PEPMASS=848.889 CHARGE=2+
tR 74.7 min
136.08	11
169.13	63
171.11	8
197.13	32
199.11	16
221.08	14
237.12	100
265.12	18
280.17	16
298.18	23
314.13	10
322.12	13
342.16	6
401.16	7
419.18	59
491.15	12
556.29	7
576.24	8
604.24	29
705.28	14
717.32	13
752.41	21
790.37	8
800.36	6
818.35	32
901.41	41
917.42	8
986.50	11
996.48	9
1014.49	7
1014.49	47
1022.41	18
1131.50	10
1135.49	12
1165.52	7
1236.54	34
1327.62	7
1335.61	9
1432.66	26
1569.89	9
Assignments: {"imm(Y)": 136.08, "int PV-CO": 169.13, "int IG": 171.11, "int PV": 197.13, "int PT": 199.11, "y2": 221.08, "a2": 237.12, "b2": 265.12, "int PVT-H2O": 280.17, "int PVT": 298.18, "y3": 322.12, "int GFH": 342.16, "y4-H2O": 401.16, "y4": 419.18, "int GFHC[+45.9877]": 491.15, "y9": 1022.41, "y10": 1135.49, "b10": 1165.52, "y11": 1236.54, "y12": 1335.61, "y13": 1432.66}
Match: TYPVTIGFHC[+45.9877]LPTDS
Estimated probability: 99%
PTMs: methylthio (MMTS) blocking on C10
Elemental formula: C76H113N17O23S2
Calculated mass: 1695.7637 Da
Share of listed intensity explained: 63%
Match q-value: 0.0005
Peptide ends: one end was not made by the enzyme
Stretches of unproven order: T1-Y2, G7-C10, D14-S15

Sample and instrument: The biological material was derived from Acipenser baerii. The protease used was trypsin. The experiment used Orbitrap Exploris 480 as its mass spectrometer.